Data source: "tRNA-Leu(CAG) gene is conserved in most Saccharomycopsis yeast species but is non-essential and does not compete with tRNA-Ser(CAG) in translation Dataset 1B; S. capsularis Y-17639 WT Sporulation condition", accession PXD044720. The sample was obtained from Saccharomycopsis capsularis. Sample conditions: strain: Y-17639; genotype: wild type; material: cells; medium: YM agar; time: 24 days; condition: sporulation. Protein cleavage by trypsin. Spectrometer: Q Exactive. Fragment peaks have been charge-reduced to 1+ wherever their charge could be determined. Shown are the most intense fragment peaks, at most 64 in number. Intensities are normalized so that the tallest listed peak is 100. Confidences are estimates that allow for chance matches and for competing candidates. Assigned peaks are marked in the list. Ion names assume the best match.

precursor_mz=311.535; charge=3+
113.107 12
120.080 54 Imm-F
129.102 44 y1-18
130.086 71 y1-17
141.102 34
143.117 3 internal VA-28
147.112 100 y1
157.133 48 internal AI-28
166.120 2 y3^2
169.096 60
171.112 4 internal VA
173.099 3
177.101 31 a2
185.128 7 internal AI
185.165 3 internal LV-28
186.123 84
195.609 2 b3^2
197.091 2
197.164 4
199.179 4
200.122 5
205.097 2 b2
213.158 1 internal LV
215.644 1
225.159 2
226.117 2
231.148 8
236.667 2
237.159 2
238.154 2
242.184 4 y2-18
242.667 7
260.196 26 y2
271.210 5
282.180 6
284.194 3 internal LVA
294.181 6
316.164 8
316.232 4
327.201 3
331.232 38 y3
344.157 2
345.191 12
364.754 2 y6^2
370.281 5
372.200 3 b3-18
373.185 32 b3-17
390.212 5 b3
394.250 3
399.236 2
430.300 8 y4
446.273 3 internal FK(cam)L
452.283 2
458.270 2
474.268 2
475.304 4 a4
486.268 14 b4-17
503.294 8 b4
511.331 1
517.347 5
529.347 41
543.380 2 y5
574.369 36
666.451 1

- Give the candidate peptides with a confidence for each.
  GFK(cam)LVAIK [90%]

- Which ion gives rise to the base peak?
  mz=147.112; ion=y1; description=the last residue (K), charge 1+

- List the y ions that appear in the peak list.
  y1, y2, y3, y4, y5 and y6.

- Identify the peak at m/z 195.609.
  You are looking at b3^2 at m/z 195.609, which corresponds to the first 3 residues (GFK), charge 2+.

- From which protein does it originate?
  Nucleoside diphosphate kinase (DASC09_031640, A0AAV5QMH7, Saccharomycopsis crataegensis), residues 32 to 39.